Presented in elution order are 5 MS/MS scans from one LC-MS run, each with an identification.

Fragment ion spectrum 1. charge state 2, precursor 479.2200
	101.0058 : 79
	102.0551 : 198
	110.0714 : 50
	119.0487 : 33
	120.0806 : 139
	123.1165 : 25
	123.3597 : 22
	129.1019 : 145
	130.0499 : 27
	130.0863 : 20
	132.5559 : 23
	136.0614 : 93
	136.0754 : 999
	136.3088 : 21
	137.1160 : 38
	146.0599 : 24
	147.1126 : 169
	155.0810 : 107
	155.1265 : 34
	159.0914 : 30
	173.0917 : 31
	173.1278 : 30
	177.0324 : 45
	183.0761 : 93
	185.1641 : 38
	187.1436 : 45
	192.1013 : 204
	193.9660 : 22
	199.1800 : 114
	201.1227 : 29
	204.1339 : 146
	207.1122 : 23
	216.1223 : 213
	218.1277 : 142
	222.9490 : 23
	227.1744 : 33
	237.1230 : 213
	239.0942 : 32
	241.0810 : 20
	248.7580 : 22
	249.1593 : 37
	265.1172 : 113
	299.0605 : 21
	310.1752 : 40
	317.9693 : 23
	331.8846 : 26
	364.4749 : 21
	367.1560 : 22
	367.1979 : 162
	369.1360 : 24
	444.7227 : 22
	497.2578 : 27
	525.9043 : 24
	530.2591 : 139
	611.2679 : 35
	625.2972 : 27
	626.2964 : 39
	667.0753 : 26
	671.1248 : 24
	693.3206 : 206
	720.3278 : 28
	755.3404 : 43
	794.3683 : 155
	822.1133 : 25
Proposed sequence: YTYYYGK
Confidence in the match: 0.99
Formula: C48H60N8O13; From protein: Scm-like with four MBT domains protein 2 (SFMBT2, Q5VUG0); Species: Homo sapiens
Fragment assignments:
129.1019 y1-H2O
130.0863 y1-NH3
136.0754 immonium Y
147.1126 y1
204.1339 y2
237.1230 a2
265.1172 b2
367.1979 y3
530.2591 y4
693.3206 y5
794.3683 y6

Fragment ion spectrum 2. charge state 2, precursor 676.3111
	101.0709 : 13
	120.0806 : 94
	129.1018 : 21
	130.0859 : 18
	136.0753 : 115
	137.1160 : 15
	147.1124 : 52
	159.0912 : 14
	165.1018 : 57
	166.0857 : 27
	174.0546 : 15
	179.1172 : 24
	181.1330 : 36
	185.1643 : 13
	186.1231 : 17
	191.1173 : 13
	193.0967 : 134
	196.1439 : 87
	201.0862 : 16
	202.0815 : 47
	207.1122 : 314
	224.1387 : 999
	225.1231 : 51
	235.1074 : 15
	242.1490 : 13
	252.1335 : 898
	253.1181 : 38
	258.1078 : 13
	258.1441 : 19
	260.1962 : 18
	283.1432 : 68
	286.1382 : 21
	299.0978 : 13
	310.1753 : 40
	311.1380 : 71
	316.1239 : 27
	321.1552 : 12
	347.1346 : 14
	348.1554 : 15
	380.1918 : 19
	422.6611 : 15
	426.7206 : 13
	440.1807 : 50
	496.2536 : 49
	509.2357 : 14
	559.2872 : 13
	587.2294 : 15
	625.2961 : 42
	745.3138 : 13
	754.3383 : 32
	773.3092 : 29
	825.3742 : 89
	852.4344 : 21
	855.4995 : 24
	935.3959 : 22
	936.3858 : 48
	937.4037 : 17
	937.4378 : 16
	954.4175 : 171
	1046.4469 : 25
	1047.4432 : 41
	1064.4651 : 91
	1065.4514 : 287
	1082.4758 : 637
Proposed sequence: [Acetyl]-NLQEAEEWYK
Confidence in the match: 0.99
Formula: C61H86N14O21
Fragment assignments:
101.0709 immonium Q
129.1018 y1-H2O
130.0859 y1-NH3
136.0753 immonium Y
147.1124 y1
159.0912 immonium W
201.0862 int EA
242.1490 a2
252.1335 b2-H2O
253.1181 b2-NH3
258.1078 int QE
310.1753 y2
380.1918 b3-H2O
496.2536 y3
509.2357 b4-H2O
625.2961 y4
754.3383 y5
825.3742 y6
954.4175 y7
1064.4651 y8-H2O
1065.4514 y8-NH3
1082.4758 y8

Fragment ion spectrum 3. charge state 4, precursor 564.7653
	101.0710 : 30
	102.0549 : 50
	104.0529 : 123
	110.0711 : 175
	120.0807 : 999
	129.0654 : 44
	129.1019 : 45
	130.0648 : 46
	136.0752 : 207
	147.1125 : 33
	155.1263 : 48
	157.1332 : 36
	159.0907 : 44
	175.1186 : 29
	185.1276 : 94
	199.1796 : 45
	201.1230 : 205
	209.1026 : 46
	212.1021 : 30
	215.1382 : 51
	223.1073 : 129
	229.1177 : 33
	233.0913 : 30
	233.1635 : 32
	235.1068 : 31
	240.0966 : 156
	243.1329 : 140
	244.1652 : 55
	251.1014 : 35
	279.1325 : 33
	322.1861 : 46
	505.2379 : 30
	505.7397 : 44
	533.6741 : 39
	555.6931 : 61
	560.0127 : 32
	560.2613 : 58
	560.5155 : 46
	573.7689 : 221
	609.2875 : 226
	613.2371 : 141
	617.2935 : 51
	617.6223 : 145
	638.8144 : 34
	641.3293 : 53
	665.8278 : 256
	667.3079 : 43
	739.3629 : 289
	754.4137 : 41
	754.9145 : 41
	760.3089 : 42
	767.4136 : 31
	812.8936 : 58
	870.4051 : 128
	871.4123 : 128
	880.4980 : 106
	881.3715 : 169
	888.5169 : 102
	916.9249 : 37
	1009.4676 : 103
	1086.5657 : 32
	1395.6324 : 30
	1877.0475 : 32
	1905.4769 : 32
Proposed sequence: QQMQDFFLAHKDEEWFR selected as M+1
Confidence in the match: 0.90
Formula: C103H143N27O29S; From protein: Serrate RNA effector molecule homolog (SRRT, Q9BXP5); Species: Homo sapiens
Fragment assignments:
101.0710 a1
102.0549 immonium E
104.0529 immonium M
110.0711 immonium H
120.0807 immonium F
157.1332 int LA-CO
159.0907 immonium W
175.1186 y1
185.1276 int LA
209.1026 int AH
240.0966 b2-NH3
322.1861 y2
505.2379 y7^2
505.7397 y7^2 M+1
560.0127 p-H2O^4
560.2613 p-NH3^4
560.5155 p-NH3^4 M+1
573.7689 y8^2
609.2875 y9^2
613.2371 b5-H2O
665.8278 y10^2
739.3629 y11^2
760.3089 b6-H2O
812.8936 y12^2
870.4051 y13^2
881.3715 y6
1009.4676 y7

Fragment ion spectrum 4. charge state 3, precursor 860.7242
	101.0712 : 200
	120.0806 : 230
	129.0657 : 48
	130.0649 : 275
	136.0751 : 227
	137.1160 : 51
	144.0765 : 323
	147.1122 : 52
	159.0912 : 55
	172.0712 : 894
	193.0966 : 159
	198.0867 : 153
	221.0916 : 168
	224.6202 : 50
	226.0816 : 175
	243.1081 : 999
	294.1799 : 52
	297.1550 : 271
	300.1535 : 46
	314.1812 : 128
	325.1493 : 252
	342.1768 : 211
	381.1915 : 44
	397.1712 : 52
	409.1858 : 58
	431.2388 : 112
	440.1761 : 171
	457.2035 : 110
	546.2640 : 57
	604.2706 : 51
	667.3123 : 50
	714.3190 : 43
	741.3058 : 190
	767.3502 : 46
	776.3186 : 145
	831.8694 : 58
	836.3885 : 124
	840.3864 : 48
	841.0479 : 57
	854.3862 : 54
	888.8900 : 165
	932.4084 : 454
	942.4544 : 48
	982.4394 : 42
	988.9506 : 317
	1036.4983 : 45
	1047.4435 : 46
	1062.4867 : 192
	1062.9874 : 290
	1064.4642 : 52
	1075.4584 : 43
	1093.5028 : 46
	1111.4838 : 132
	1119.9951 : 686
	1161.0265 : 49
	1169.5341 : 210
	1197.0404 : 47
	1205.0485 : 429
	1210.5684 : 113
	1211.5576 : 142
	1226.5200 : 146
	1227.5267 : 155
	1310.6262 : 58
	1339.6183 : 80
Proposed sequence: [Carbamyl]-QAVDFLSNEGHIYSTVDDDHFK
Confidence in the match: 0.99
Formula: C113H162N30O40; From protein: Replication protein A 32 kDa subunit (RPA2, P15927); Species: Homo sapiens
Fragment assignments:
101.0712 immonium Q
120.0806 immonium F
136.0751 immonium Y
144.0765 a1
147.1122 y1
172.0712 b1
226.0816 b2-NH3
243.1081 b2
294.1799 y2
314.1812 a3
325.1493 b3-NH3
342.1768 b3
431.2388 y3
440.1761 b4-NH3
457.2035 b4
546.2640 y4
604.2706 b5
767.3502 y13^2
776.3186 y6
831.8694 y14^2
888.8900 y15^2
932.4084 y16^2
988.9506 y17^2
1062.4867 y18^2
1062.9874 y18^2 M+1
1075.4584 b19^2
1111.4838 y19-NH3^2
1119.9951 y19^2
1161.0265 y20-NH3^2
1169.5341 y20^2
1205.0485 y21^2
1226.5200 y10
1227.5267 y10 M+1
1339.6183 y11

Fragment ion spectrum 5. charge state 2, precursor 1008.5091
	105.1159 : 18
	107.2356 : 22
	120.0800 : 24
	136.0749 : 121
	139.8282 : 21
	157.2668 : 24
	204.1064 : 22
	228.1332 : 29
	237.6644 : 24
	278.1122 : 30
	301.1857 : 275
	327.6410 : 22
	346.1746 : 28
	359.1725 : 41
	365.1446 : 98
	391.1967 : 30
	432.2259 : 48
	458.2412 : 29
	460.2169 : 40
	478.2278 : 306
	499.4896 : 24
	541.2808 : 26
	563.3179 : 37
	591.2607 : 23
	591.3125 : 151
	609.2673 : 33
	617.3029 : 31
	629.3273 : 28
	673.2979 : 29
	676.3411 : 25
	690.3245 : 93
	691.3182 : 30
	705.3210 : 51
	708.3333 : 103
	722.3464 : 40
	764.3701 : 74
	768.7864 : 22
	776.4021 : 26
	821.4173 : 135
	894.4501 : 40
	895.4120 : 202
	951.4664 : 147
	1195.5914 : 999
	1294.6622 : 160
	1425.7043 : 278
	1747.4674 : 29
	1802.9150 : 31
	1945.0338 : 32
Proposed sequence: LSYNIMVPFGPFAFMPGK
Confidence in the match: 0.90
Formula: C98H142N20O22S2; From protein: Unconventional prefoldin RPB5 interactor 1 (URI1, O94763); Species: Homo sapiens
Fragment assignments:
120.0800 immonium F
136.0749 immonium Y
228.1332 int NI
278.1122 int YN
301.1857 y3
346.1746 b3-H2O
359.1725 int NIM
365.1446 int SYN
391.1967 int YNI
432.2259 y4
458.2412 int NIMV
460.2169 b4-H2O
478.2278 b4
563.3179 a5
591.3125 b5
617.3029 int PFGPFA
705.3210 b6-NH3
722.3464 b6
821.4173 b7
894.4501 y8
951.4664 y9
1195.5914 y11
1294.6622 y12
1425.7043 y13

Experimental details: Sample organism: Homo sapiens. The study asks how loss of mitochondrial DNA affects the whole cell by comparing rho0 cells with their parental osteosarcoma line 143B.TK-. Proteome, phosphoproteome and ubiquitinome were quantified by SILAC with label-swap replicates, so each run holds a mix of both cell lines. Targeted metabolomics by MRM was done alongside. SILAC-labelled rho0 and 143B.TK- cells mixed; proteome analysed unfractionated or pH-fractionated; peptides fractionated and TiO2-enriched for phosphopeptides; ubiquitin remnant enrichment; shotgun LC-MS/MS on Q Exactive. Experimental condition: material: cells; strain: 143B.TK- and its rho0 derivative (mixed); method: SILAC labelling, Q Exactive; silac mix: rho0 cells versus parental 143B.TK- cells; fraction: pH 5. Digestion of the proteins employed trypsin. Which fragmentation method? HCD.